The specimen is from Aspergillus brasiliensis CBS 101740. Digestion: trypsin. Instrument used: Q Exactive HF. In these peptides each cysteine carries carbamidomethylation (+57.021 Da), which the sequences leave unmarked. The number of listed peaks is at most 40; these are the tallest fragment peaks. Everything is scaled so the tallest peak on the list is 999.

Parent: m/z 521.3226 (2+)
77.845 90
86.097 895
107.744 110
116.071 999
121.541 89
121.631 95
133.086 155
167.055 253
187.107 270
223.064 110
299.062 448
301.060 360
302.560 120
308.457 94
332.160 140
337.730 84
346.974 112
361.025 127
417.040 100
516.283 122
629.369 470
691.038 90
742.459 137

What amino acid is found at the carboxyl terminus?
P (proline).

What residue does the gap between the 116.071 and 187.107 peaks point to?
The observed gap, 71.036, agrees with the residue mass of alanine (A), 71.037.

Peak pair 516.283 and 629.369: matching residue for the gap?
Subtraction gives 113.086, which matches the residue mass of leucine or isoleucine (L/I) (113.084).

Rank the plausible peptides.
M[+15.9949]ALLALILAP
Match probability: 0.99

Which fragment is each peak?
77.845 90 unassigned
86.097 895 immonium L/I
107.744 110 unassigned
116.071 999 y1+
121.541 89 unassigned
121.631 95 unassigned
133.086 155 unassigned
167.055 253 unassigned
187.107 270 y2+
223.064 110 unassigned
299.062 448 unassigned
301.060 360 unassigned
302.560 120 unassigned
308.457 94 unassigned
332.160 140 b3+
337.730 84 unassigned
346.974 112 unassigned
361.025 127 unassigned
417.040 100 unassigned
516.283 122 b5+
629.369 470 b6+
691.038 90 unassigned
742.459 137 b7+

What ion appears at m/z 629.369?
At m/z 629.369: b6+, corresponding to the first 6 residues (MALLAL), charge 1+.

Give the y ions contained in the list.
y1 and y2.

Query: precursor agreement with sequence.
Against the calculated m/z of 521.3225, the error is +0.2 ppm.

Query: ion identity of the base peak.
At m/z 116.071: y1+, corresponding to the last residue (P), charge 1+.